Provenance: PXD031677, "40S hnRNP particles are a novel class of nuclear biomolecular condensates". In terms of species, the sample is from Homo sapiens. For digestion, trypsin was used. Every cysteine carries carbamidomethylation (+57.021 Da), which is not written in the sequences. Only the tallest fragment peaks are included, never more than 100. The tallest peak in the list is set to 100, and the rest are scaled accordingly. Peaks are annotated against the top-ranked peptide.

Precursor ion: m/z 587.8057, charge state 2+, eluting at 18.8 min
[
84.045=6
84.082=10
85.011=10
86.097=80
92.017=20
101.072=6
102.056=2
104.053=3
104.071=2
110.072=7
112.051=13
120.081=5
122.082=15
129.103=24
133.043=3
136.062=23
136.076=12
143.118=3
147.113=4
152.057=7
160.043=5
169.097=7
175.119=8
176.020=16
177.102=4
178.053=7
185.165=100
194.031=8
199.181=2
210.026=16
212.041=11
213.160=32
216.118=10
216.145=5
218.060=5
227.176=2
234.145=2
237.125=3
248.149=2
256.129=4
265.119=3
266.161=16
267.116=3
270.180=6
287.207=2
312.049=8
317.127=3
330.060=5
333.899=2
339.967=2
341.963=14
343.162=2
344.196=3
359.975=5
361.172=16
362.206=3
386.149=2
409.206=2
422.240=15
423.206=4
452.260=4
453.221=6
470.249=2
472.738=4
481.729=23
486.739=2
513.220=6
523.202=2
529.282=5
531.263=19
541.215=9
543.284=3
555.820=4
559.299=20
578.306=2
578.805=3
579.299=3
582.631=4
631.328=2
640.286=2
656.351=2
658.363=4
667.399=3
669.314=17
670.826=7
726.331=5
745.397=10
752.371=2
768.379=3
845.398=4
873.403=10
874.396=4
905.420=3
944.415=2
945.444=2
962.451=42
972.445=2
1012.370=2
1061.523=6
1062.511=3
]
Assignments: y2 +FA (237.125) | y4 +KG (422.240) | y5 +H (559.299) | y6 +V (658.363) | y7 +S (745.397) | y8 +C (905.420) | y8^2 (453.221) | y9 +G (962.451) | y9^2 (481.729) | y10 +V (1061.523) | y10^2 (531.263) | b2 +IV (213.160) | b3 +G (270.180) | b10^2 (543.284) | a2 (185.165) | p-H2O^2 (578.805) | p-NH3^2 (579.299) | int GC (218.060) | int HK (266.161) | int VGC (317.127) | int SVHK (452.260) | int HKGF (470.249) | imm K-NH3 (84.082) | imm L/I (86.097) | imm H (110.072) | imm F (120.081) | imm C(cam) (133.043)
Proposed peptides:
1) IVGCSVHKGFA (confidence 0.99)
Modifications: only the fixed ones | Molecular formula: C52H83N15O14S | Share of listed intensity explained: 49% | Bonds covered: 9 of 10 | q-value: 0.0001 | Source protein: Heterogeneous nuclear ribonucleoproteins C1/C2 (HNRNPC, P07910) | Protein positions: 43-53 | Species: Homo sapiens | Precursor neutral mass: 1173.597 Da | Stretches of unproven order: K8-G9